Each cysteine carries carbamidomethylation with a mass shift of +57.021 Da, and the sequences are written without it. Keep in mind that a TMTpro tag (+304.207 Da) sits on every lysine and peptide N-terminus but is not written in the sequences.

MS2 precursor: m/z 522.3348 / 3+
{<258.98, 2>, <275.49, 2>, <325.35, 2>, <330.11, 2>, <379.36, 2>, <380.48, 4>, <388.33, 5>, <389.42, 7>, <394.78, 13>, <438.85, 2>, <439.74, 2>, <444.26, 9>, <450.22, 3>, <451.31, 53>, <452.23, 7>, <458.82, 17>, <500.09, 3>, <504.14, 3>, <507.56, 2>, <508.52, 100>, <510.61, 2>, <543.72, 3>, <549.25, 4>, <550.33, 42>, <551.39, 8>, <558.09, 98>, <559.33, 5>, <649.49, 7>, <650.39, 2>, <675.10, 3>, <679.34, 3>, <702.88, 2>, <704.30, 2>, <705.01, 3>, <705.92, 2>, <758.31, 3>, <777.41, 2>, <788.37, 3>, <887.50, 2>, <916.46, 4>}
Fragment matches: 451.31 (y1 +K), 550.33 (y2 +V), 649.49 (y3 +V), 777.41 (y4 +Q), 389.42 (y4²⁺), 788.37 (b4), 394.78 (b4²⁺), 916.46 (b5 +Q), 458.82 (b5²⁺), 508.52 (b6²⁺ +V), 558.09 (b7²⁺ +V), 452.23 (y1 iso1), 551.39 (y2 iso1), 650.39 (y3 iso1)
Putative IDs:
#1 IQEIQVVK (confidence 0.99)
PTMs: only the fixed ones; Precursor mass error: -1.2 ppm; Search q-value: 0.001; Protein: Large ribosomal subunit protein bL19m (Mrpl19, Q9D338); Stretches of unproven order: I1-I4

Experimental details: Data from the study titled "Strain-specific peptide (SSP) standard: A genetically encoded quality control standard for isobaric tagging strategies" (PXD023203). Sample species: Mus musculus. Mouse liver proteins digested with trypsin, peptides labelled with TMTpro 16-plex, pooled 1:1 across channels, C18 SPE; Orbitrap Eclipse LC-MS with hrMS2, SPS-MS3 or RTS-MS3 acquisition, with or without FAIMS. Sample conditions: material: liver; mixed channels: liver from 8 mouse strains (129S1/SvImJ, A/J, C57BL/6J, CAST/EiJ, NOD/ShiLtJ, NZO/HlLtJ, PWK/PhJ, WSB/EiJ). Digested with trypsin. Instrument and fragmentation method: Orbitrap Eclipse, CID. Fragment m/z values are accurate only to about 0.5.